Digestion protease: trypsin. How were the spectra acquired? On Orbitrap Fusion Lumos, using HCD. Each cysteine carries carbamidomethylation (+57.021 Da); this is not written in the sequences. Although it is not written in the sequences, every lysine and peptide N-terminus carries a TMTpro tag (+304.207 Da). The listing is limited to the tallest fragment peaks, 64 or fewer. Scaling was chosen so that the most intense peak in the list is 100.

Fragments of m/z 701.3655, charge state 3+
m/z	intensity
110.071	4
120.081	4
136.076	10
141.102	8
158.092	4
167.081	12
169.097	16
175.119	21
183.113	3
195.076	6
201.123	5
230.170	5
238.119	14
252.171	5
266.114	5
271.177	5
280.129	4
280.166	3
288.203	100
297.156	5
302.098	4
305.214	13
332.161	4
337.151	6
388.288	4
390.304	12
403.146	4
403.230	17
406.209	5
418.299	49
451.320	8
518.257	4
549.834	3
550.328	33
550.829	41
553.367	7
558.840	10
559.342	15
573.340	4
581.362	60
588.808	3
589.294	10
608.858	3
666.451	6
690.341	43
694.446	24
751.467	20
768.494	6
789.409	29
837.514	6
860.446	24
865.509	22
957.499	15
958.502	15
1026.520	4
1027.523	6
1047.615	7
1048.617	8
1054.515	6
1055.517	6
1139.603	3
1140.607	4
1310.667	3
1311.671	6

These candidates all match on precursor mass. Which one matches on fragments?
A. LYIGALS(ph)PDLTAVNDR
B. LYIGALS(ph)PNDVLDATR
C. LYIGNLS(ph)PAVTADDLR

LYIGNLS(ph)PAVTADDLR (C). Counting the matched b and y ions gives 5 for A, 6 for B and 14 for C.

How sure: 0.99
Peak identities: 288.20 y2; 581.36 b2; 418.30 b1; 690.34 y6; 789.41 y7; 694.45 b3; 860.45 y8; 865.51 b5; 175.12 y1; 751.47 b4; 403.23 y3; 169.10 internal PA; 958.50 y9 13C; 957.50 y9; 305.21 cleaved tag; 390.30 a1; 589.29 y5; 136.08 imm Y; 141.10 internal PA-CO; 1048.62 b7-H3PO4 13C; 553.37 a2; 1047.62 b7-H3PO4; 837.51 a5; 666.45 a3; 271.18 y2-NH3; 201.12 internal VT; 158.09 y1-NH3; 1026.52 y10-H3PO4; 1140.61 y11-H3PO4 13C; 403.15 internal TADD; 302.10 internal ADD; 518.26 y4; 183.11 internal VT-H2O; 1139.60 y11-H3PO4; 1310.67 y13-H3PO4